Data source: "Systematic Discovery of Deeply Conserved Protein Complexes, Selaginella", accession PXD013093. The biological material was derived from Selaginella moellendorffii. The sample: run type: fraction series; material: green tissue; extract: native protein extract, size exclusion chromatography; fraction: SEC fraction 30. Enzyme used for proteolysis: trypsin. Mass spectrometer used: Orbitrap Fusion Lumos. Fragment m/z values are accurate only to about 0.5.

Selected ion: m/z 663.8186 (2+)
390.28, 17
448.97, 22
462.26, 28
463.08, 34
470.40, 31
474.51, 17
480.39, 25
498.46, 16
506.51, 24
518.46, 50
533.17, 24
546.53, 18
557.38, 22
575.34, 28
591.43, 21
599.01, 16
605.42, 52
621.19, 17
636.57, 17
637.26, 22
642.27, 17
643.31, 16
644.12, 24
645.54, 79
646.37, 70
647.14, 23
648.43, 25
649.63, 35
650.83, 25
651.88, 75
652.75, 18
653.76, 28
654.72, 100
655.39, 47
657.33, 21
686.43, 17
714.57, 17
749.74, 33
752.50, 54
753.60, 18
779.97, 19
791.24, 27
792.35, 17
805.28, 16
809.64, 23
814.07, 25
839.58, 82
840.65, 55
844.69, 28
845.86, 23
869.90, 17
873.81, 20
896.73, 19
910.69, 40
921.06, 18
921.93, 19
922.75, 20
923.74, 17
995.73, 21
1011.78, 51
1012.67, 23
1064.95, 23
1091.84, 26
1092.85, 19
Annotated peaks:
390.28,y3
518.46,y5
605.42,y6
752.50,y7
839.58,y8
910.69,y9
1011.78,y10
506.51,y10 2+
575.34,b6
809.64,b8
470.40,b5-H2O
557.38,b6-H2O
654.72,parent-H2O 2+
753.60,y7 M+1
840.65,y8 M+1
1012.67,y10 M+1
Peptide matches:
* DSITASFSGATNR - 99%
Precursor error: +1.1 ppm
Share of listed intensity explained: 35%
Bonds covered: 7 of 12
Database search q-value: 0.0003
Order taken from the database: D1-I3, G9-A10, T11-R13